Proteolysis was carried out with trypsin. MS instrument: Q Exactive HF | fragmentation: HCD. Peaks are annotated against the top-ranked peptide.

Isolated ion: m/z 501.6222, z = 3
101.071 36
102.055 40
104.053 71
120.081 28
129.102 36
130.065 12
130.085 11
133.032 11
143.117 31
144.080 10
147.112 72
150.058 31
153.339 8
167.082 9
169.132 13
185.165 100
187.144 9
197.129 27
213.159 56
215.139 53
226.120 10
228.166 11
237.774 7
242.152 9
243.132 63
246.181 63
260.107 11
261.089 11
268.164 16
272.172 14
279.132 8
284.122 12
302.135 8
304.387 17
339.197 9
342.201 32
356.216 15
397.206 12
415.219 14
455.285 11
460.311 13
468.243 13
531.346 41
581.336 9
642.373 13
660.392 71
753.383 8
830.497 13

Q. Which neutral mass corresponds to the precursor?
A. Using (m/z − 1.00728) × 3, the mass is 1501.845 Da.

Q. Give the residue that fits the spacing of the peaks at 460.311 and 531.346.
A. The two peaks differ by 71.035; this matches alanine (A), residue mass 71.037.

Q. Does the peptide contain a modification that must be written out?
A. Nope.

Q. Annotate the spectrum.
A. 147.112 y1 +K | 246.181 y2 +V | 460.311 y4 +TI | 531.346 y5 +A | 660.392 y6 +E | 830.497 y8 +GL | 581.336 y11²⁺ +LMS | 213.159 b2 +VL | 342.201 b3 +E | 455.285 b4 +L | 129.102 y1-H2O | 130.085 y1-NH3 | 185.165 a2 | 187.144 TI-CO internal | 197.129 TI-H2O internal | 215.139 TI internal | 243.132 LE internal | 284.122 EAT-H2O internal | 302.135 EAT internal | 356.216 LEL internal | 415.219 LEAT internal | 102.055 immonium E | 104.053 immonium M

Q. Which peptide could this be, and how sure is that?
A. {"VLELMSGLEATIVK": "99%"}

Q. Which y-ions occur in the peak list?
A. y1, y2, y4, y5, y6, y8 and y11.